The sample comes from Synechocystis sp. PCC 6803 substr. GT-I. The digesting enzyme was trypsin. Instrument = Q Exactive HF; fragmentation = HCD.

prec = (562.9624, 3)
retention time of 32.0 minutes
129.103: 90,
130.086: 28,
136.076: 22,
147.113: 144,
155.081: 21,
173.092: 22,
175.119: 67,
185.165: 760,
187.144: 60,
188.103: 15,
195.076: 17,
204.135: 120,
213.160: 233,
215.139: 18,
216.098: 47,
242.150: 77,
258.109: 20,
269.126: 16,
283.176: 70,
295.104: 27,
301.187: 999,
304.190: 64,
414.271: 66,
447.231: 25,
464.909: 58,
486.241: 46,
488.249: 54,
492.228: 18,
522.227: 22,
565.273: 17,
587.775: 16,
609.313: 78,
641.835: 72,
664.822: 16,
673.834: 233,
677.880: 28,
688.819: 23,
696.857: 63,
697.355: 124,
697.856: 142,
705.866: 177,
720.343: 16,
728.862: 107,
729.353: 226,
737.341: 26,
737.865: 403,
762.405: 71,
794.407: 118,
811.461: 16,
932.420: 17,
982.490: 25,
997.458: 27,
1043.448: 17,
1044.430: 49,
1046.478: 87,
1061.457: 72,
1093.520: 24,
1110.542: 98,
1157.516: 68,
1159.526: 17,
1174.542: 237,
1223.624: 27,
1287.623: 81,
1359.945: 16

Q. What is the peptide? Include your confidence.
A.
1) VLQEELERM(ox)EIPGK 99%

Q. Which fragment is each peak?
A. 147.113 -> y1, 204.135 -> y2, 301.187 -> y3, 414.271 -> y4, 488.249 -> y8²⁺, 609.313 -> y10²⁺, 673.834 -> y11²⁺, 737.865 -> y12²⁺, 794.407 -> y13²⁺, 213.160 -> b2, 129.103 -> y1-H2O, 130.086 -> y1-NH3, 283.176 -> y3-H2O, 641.835 -> y11-CH4SO²⁺, 705.866 -> y12-CH4SO²⁺, 728.862 -> y12-H2O²⁺, 729.353 -> y12-NH3²⁺, 762.405 -> y13-CH4SO²⁺, 185.165 -> a2, 155.081 -> int(PG), 242.150 -> int(LQ), 258.109 -> int(QE)

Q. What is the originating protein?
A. Nucleoid-associated protein slr1847 (slr1847, P73057), residues 33 to 46.

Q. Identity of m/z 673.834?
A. m/z 673.834 represents y11²⁺, namely the last 11 residues (EELERMEIPGK), charge 2+.